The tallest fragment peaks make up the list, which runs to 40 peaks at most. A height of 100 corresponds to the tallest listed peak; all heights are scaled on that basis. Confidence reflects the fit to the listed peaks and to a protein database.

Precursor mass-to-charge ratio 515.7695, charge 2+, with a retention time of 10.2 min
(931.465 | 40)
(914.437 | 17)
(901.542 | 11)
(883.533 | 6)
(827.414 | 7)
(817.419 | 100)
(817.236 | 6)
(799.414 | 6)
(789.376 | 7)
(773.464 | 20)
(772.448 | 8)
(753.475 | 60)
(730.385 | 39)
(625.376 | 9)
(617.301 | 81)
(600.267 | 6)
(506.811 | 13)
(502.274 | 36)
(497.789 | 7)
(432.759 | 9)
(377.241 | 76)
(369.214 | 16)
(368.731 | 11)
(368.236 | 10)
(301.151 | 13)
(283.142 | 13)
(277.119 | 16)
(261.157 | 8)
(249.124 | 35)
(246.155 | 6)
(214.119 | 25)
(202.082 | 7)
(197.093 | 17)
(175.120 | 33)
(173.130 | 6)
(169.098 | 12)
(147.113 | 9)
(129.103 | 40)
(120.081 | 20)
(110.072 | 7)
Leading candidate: VNSLDQQAR (0.99)
Modifications: none
Theoretical neutral mass: 1029.5203 Da
Bonds covered: 7 of 8
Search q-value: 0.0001
Protein: DNA ligase (ligA, A0A1M6IUE0)
Observed mass: 1029.524 Da
Order not shown by the fragments: none
Peak identities: 175.120 is y1 | 197.093 is b2-NH3 | 202.082 is int. NS | 214.119 is b2 | 246.155 is y2 | 283.142 is b3-H2O | 301.151 is b3 | 502.274 is y4 | 617.301 is y5 | 730.385 is y6 | 799.414 is y7-H2O | 817.419 is y7 | 914.437 is y8-NH3 | 931.465 is y8

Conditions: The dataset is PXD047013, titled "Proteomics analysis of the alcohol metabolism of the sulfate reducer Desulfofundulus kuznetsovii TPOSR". Sample from Desulfofundulus sp. TPOSR. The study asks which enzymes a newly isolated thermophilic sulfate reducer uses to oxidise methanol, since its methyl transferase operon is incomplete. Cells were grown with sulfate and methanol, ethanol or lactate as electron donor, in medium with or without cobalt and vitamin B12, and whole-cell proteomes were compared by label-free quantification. Sample details: strain: TPOSR (DSM 110707); genome: GCF_011393055.1; material: cells; treatment: lactate (20 mM) as electron donor; time: mid-exponential phase. Enzyme: trypsin. Fragmentation was carried out by HCD, with Orbitrap Exploris 480 as the instrument.